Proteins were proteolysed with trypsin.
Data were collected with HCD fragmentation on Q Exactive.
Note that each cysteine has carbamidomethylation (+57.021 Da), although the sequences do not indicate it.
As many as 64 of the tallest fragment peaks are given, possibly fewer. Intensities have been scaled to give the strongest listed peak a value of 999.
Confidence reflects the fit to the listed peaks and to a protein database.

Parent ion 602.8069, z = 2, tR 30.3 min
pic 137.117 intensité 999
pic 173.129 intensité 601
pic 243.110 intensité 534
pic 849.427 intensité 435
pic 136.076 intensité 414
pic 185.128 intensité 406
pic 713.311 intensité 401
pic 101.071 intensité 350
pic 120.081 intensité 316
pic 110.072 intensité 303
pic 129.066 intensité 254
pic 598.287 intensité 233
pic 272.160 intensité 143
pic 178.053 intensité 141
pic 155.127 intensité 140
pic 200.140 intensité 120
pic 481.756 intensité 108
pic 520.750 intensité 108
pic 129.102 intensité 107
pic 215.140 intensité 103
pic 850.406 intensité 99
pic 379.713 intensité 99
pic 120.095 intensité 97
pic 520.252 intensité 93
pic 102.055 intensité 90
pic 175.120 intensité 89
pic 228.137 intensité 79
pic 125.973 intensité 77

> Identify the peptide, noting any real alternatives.
GANLK(+8.01)DYYSR(+10.01)
Estimated probability: 0.99

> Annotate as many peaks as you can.
185.128: y1+ | 272.160: y2+ | 598.287: y4+ | 713.311: y5+ | 849.427: y6+ | 481.756: y7++ | 129.066: b2+ | 243.110: b3+ | 101.071: a2+ | 200.140: internal-NL-CO | 228.137: internal-NL | 136.076: Imm-Y

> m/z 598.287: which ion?
The ion y4+ accounts for m/z 598.287: the last 4 residues (YYSR), charge 1+.